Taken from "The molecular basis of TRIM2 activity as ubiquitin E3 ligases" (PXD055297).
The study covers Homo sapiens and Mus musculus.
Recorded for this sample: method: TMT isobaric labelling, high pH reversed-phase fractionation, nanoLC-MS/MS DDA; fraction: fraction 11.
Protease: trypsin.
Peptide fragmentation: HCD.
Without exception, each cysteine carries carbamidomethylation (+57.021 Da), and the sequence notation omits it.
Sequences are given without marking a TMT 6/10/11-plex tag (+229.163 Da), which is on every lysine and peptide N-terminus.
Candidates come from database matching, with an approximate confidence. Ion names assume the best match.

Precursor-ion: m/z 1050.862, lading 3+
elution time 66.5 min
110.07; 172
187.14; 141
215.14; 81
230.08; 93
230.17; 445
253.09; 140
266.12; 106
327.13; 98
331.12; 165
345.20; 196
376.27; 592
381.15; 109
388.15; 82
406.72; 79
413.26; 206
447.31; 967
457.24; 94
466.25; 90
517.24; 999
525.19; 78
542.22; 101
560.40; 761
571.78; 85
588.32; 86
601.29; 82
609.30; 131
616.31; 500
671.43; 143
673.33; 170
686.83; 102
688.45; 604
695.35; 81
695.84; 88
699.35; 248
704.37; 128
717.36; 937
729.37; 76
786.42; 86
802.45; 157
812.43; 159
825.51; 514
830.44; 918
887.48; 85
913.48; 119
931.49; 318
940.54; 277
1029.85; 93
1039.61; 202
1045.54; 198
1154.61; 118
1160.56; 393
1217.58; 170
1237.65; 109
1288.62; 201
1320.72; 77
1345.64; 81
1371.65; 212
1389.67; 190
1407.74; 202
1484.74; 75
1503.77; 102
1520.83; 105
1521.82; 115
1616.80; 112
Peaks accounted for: immonium H at 110.07; internal TI-CO at 187.14; internal TI at 215.14; internal ND at 230.08; whole tag at 230.17; internal DH at 253.09; internal HQ at 266.12; internal TND at 331.12; b1 at 345.20; y1 at 376.27; internal DHQ at 381.15; internal TNDG at 388.15; y5^2 at 413.26; y2 at 447.31; b3 at 517.24; y3 at 560.40; b4 at 616.31; y4-NH3 at 671.43; y4 at 688.45; b5-H2O at 699.35; b5 at 717.36; a6 at 802.45; b6-H2O at 812.43; y5 at 825.51; b6 at 830.44; b7-H2O at 913.48; b7 at 931.49; y6 at 940.54; y7 at 1039.61; b8 at 1045.54; b9 at 1160.56; b10 at 1217.58; b11 at 1288.62; b12-H2O at 1371.65; b12 at 1389.67; b13-H2O at 1484.74
Proposed sequence: DGDVTITNDGATILSM[Oxidation]M[Oxidation]DVDHQIAK
Certainty: very strong
Modifications: oxidation on M16 and oxidation on M17
Calculated monoisotopic mass: 3149.5626 Da
Explained intensity: 81%
Bonds covered: 18 of 24
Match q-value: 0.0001
Taxon: Mus musculus
Neutral mass: 3149.564 Da
Stretches of unproven order: G2-D3, I13-D18